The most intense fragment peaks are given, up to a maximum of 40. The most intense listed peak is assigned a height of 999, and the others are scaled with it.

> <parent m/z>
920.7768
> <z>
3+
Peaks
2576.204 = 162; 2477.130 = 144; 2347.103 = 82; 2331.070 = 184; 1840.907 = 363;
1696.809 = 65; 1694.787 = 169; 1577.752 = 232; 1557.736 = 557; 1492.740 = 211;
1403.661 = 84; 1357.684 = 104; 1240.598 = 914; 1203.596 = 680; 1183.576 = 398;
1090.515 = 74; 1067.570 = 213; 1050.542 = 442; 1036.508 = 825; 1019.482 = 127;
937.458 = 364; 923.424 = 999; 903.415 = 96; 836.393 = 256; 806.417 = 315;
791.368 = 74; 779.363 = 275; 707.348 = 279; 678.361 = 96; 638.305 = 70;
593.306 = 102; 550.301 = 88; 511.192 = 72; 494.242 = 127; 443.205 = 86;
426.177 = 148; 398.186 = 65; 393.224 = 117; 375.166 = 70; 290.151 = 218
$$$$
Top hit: IAVEHGAQM(ox)IHPGYGFLSENAEFAR
Assignment confidence: weak
Also possible: IAVEHGAQMIH(ox)PGYGFLSENAEFAR [weak]
From protein: Pyruvate carboxylase (SMACR_05967, A0A8S8ZUM7)
Position in protein: 92-116
Fragment annotation (top candidate): y8 923.424; y11 1240.598; y9 1036.508; b11 1203.596; y14 1557.736; y10 1183.576; b8 806.417; y6 707.348; y7 836.393; b15 1577.752; y21-NH3 2331.070; y15 1694.787; y23 2576.204; y22 2477.130; y9-NH3 1019.482; y3 393.224; y5 593.306; b7 678.361; b5 550.301; y12 1403.661; int. PGYG 375.166; int. M(ox)IH 398.186

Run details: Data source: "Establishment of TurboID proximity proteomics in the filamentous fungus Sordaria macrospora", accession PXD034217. Taxon: Sordaria macrospora. Sample details: material: mycelium; medium: Sordaria Westergaard's medium with 50 nM biotin and 40 mg/L arginine; time: 4 days growth; treatment: biotin boost 10 µM, 30 min; extract: biotin affinity purification (Strep-Tactin). For digestion, trypsin was used. MS/MS acquired on Q Exactive HF. The software merged each recognised isotope cluster into one peak at charge 1.